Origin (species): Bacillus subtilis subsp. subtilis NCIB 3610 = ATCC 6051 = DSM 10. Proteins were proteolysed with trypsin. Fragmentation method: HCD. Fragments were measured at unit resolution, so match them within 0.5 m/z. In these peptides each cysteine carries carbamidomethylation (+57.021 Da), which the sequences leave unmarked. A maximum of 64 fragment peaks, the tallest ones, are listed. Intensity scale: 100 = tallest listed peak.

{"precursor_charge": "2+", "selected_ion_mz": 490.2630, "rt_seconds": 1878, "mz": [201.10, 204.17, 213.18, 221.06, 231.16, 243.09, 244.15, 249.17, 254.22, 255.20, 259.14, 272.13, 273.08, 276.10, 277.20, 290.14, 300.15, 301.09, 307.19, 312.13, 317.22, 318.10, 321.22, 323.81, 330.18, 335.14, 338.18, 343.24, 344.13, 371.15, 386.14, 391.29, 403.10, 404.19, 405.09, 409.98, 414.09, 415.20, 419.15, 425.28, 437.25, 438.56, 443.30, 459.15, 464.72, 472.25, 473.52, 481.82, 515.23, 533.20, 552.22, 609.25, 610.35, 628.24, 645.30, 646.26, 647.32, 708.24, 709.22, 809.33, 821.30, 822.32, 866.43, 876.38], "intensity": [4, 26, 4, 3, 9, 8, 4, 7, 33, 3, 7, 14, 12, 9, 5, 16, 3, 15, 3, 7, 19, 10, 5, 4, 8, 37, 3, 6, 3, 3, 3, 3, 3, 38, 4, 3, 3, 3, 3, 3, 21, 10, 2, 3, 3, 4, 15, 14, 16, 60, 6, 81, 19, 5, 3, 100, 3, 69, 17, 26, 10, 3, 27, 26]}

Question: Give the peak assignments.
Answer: 609.25 y5, 708.24 y6, 254.22 b3-H2O, 437.25 y3, 610.35 y5+i, 709.22 y6+i, 515.23 a6, 272.13 b3, 821.30 y7, 552.22 y4, 371.15 b4, 822.32 y7+i, 338.18 y2, 419.15 y3-H2O

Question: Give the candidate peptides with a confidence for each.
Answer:
  ASIVGDVYR | 0.99

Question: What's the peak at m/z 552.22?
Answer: It is y4 at m/z 552.22: the last 4 residues (DVYR), charge 1+.

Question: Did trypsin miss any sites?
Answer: Zero missed sites.

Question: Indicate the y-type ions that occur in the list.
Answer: y2, y3, y4, y5, y6 and y7.

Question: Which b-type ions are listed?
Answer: b3 and b4.